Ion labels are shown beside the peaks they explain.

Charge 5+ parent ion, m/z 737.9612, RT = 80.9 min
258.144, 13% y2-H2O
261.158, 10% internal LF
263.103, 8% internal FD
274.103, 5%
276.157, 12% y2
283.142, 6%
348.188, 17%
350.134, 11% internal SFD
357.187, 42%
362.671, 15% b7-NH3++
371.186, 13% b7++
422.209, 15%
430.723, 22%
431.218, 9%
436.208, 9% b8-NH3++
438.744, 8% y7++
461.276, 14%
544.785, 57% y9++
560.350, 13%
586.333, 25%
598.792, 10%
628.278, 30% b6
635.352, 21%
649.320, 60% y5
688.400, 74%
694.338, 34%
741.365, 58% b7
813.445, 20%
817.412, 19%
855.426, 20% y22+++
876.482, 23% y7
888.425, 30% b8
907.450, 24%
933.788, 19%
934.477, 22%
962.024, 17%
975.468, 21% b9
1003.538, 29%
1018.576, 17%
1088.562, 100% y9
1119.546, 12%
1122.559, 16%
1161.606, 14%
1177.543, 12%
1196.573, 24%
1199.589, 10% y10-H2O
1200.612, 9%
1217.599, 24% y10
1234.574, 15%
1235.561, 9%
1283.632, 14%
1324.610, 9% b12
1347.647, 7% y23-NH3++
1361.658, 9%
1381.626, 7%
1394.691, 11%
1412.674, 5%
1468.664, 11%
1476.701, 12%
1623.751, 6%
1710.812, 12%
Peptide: GDGRQNLFSFDSEVQRLDFSGIEPDVKPFEEK (0.90)
Formula: C163H245N43O55 | Bond coverage: 11 of 31 | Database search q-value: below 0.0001 | From protein: Dedicator of cytokinesis protein 11 (Dock11, A2AF47) | Residues: 331-362 | Protein's organism: Mus musculus | Stretches of unproven order: G1-N6, D11-S12, E13-I22, P24-D25, V26-K27, P28-E30, E31-K32

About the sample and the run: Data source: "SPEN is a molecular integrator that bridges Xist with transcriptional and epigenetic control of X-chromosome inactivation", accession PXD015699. The sample under study is from Mus musculus. Experimental condition: material: nuclear extract; extract: GFP-trap immunoprecipitate. Proteins were proteolysed with trypsin. Instrument = Q Exactive HF-X; fragmentation = HCD.